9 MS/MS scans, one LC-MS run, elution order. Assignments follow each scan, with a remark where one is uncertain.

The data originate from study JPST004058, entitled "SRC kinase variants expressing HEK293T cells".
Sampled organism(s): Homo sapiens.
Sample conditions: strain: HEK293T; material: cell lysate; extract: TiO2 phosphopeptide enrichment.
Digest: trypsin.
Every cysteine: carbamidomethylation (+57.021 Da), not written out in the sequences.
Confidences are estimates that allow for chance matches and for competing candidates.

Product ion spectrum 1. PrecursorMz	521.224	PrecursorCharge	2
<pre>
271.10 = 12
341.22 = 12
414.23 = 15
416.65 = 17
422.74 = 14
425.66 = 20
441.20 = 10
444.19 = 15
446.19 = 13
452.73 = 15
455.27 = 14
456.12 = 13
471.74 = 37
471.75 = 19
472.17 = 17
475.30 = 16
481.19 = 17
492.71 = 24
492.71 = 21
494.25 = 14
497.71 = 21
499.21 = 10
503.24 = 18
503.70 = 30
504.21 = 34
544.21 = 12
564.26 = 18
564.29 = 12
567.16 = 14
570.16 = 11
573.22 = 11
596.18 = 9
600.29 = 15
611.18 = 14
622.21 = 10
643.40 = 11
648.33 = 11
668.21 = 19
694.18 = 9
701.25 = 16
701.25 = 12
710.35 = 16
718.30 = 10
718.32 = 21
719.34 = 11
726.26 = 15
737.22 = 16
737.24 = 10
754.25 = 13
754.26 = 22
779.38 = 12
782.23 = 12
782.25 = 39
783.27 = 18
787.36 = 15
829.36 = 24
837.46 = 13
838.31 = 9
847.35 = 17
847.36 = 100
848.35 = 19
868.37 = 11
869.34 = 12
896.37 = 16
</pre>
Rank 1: GHEY[+79.9663]TNIK, probability 99%
What each peak is: 492.71: y7++, 567.16: b4, 611.18: int HEY[+79.9663]T, 668.21: b5, 718.32: y5, 782.25: b6, 829.36: y6-H2O, 847.36: y6

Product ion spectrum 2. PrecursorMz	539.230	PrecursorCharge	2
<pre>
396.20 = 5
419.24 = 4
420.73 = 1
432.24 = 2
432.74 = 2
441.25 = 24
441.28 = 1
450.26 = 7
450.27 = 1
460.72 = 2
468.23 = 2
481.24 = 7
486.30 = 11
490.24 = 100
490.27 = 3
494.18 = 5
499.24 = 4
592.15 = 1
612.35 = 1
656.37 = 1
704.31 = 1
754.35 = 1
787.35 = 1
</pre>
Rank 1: S[+79.9663]RTS[+79.9663]PITR, probability 85%
What each peak is: 486.30: y4, 490.24: precursor-H3PO4++, 494.18: b4-H3PO4, 592.15: b4, 656.37: y6-H3PO4, 704.31: b6-H3PO4, 754.35: y6

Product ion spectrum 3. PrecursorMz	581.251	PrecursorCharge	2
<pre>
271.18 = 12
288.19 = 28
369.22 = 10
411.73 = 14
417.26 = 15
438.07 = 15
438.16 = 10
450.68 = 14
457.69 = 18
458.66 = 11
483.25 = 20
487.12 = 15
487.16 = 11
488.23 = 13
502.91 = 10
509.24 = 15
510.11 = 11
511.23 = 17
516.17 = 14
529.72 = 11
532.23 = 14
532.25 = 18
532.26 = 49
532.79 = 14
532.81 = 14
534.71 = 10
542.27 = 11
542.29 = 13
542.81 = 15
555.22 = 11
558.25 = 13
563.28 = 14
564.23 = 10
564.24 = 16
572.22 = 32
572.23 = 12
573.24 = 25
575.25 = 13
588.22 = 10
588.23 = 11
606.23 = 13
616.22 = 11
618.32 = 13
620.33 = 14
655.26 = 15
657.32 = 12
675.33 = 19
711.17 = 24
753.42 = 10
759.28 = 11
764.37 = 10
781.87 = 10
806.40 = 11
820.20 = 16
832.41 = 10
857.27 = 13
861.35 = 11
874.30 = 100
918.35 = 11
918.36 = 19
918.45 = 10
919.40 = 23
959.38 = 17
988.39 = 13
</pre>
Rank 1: SRY[+79.9663]EEELR, probability 95%
What each peak is: 271.18: y2-NH3, 450.68: y6-H2O++, 487.16: b3, 532.26: precursor-H3PO4++, 572.23: precursor-H2O++, 588.22: a4, 616.22: b4, 657.32: y5-H2O, 675.33: y5, 857.27: b6-NH3, 874.30: b6, 918.36: y6

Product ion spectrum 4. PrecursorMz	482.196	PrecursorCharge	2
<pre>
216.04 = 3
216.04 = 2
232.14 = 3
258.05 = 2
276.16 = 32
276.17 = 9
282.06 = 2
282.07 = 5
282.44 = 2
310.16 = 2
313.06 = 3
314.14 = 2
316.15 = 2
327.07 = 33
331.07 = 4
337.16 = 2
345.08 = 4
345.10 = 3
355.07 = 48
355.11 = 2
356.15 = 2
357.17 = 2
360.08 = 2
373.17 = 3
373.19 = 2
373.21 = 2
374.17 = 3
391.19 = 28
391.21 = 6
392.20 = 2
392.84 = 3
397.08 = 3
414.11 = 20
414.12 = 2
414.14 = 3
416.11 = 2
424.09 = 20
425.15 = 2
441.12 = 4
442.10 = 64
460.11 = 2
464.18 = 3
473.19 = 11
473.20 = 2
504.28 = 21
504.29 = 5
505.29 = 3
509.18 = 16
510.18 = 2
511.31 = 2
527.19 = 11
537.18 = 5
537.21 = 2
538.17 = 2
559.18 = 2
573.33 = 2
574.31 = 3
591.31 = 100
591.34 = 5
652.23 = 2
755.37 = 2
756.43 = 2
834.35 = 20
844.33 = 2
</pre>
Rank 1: EY[+79.9663]SLDTR, probability 99%
What each peak is: 216.04: imm Y(ph), 276.16: y2, 316.15: int SLD, 331.07: int Y[+79.9663]S, 345.08: a2, 355.07: b2-H2O, 373.19: y3-H2O, 374.17: y3-NH3, 391.19: y3, 442.10: b3-H2O, 460.11: b3, 473.19: precursor-H2O++, 504.28: y4, 559.18: int Y[+79.9663]SLD, 591.31: y5, 834.35: y6

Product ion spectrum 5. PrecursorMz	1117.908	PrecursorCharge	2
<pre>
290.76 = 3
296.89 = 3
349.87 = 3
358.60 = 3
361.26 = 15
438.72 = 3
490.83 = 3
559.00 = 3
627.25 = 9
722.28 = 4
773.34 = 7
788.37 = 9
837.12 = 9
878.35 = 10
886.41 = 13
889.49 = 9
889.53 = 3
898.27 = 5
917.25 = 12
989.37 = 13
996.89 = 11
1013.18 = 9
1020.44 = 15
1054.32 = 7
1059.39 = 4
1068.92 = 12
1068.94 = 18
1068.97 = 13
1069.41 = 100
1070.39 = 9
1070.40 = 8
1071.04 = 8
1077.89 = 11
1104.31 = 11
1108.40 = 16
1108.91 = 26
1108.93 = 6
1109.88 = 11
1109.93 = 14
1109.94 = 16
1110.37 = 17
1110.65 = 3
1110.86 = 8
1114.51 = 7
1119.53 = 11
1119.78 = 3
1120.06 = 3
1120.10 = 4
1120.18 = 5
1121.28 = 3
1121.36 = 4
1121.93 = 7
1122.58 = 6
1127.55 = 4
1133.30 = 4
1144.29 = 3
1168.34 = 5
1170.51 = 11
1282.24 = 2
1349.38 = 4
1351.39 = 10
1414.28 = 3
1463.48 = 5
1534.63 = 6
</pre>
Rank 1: [-17.0265]-QRGS[+79.9663]ET[+79.9663]DTDSEIHESASDK, probability 35% or [-17.0265]-QRGS[+79.9663]ETDT[+79.9663]DSEIHESASDK, probability 10% or [-17.0265]-QRGSET[+79.9663]DT[+79.9663]DSEIHESASDK, probability 5%
What each peak is, assuming the first: 773.34: y7, 886.41: y8, 917.25: b7, 1068.92: precursor-H3PO4++, 1108.91: precursor-H2O++, 1133.30: b9, 1349.38: b11

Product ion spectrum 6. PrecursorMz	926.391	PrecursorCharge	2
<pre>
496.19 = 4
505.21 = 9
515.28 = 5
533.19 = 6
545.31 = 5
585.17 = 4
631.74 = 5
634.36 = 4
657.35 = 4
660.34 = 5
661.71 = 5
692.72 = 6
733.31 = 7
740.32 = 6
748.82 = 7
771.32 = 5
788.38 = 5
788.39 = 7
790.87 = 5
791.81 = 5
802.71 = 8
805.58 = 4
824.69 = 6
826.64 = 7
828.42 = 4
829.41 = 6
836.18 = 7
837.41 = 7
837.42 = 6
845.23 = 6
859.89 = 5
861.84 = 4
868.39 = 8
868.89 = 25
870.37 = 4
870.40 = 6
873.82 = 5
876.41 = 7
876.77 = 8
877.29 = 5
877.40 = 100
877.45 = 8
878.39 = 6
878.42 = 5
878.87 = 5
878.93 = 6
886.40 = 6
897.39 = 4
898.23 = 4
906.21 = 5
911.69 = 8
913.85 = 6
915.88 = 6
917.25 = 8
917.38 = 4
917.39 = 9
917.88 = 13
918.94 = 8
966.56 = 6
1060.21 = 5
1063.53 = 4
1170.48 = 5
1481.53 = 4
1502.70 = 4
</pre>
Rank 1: S[+79.9663]SARLSQSS[+79.9663]QDSSPVR, probability 30% or SS[+79.9663]ARLSQSS[+79.9663]QDSSPVR, probability 25% or SSARLS[+79.9663]QSS[+79.9663]QDSSPVR, probability 15% or SSARLSQS[+79.9663]S[+79.9663]QDSSPVR, probability 5%
What each peak is, assuming the first: 545.31: y5, 660.34: y6, 788.39: y7, 790.87: y14-NH3++, 877.40: precursor-H3PO4++, 897.39: b8, 917.38: precursor-H2O++, 917.88: precursor-NH3++, 1170.48: y10, 1481.53: b13

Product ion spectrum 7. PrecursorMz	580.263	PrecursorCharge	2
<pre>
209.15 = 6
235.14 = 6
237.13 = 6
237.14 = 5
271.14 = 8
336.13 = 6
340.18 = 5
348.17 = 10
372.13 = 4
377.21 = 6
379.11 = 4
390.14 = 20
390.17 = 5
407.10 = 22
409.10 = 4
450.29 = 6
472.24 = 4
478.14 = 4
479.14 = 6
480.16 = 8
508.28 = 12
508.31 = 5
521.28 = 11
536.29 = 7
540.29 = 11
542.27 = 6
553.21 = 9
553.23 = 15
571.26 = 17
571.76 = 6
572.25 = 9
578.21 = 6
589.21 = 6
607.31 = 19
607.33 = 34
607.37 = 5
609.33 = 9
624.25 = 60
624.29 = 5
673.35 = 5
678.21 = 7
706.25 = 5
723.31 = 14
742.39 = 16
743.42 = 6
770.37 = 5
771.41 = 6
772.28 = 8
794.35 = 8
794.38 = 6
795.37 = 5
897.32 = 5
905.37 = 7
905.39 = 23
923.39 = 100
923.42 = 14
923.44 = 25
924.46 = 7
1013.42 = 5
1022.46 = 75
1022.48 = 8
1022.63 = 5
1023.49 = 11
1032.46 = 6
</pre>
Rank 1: HVEAVAYY[+79.9663]K, probability 98%
What each peak is: 237.14: b2, 348.17: b3-H2O, 372.13: y2-H2O, 390.14: y2, 407.10: int YY[+79.9663], 478.14: int AYY[+79.9663], 536.29: b5, 553.21: y3, 571.26: precursor-H2O++, 607.31: b6, 624.25: y4, 723.31: y5, 794.35: y6, 905.39: y7-H2O, 923.39: y7, 1013.42: b8, 1022.46: y8

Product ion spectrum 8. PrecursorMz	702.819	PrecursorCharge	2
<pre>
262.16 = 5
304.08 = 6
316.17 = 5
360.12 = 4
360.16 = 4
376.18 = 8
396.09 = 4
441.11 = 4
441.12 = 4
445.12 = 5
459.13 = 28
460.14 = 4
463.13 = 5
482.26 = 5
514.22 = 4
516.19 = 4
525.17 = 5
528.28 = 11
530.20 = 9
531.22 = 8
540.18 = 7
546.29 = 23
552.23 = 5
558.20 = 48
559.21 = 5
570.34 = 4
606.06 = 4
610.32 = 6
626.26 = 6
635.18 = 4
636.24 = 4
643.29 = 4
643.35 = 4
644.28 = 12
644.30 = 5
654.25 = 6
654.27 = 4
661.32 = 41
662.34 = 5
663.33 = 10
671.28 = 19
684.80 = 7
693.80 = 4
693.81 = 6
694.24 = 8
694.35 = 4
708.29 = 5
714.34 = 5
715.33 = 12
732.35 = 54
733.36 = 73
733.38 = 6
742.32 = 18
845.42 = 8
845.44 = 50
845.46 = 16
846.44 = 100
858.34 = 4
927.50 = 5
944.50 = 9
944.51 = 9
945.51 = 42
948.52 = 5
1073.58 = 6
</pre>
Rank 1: SY[+79.9663]AGVAVIHKS[+79.9663]L, probability 60% or S[+79.9663]YAGVAVIHKS[+79.9663]L, probability 25%
What each peak is, assuming the first: 441.12: b4-H2O, 459.13: b4, 530.20: a5, 540.18: b5-H2O, 558.20: b5, 610.32: y11-H3PO4++, 693.81: precursor-H2O++

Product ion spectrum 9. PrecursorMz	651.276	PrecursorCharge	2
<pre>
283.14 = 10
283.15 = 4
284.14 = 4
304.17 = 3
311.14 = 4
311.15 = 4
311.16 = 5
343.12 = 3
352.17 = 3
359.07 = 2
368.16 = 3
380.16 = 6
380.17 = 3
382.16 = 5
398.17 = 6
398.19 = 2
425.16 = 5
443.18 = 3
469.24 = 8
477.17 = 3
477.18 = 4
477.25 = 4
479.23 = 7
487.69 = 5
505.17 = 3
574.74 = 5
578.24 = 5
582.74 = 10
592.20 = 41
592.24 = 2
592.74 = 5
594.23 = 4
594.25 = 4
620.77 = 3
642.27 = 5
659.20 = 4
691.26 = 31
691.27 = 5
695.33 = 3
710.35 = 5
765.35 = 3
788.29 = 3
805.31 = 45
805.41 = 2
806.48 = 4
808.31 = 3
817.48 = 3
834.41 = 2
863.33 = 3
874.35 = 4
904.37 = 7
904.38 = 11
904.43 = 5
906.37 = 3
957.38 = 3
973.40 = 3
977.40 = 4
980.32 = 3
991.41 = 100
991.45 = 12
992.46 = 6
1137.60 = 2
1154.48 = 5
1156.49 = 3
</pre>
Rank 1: FYSVNVDY[+79.9663]SK, probability 99%
What each peak is: 283.14: a2, 311.14: b2, 359.07: int DY[+79.9663], 380.16: b3-H2O, 398.17: b3, 477.17: y3, 479.23: b4-H2O, 487.69: y8-NH3++, 592.20: y4, 594.25: b5-NH3, 642.27: precursor-H2O++, 691.27: y5, 710.35: b6, 788.29: y6-NH3, 805.31: y6, 904.38: y7, 973.40: y8-H2O, 991.41: y8, 1154.48: y9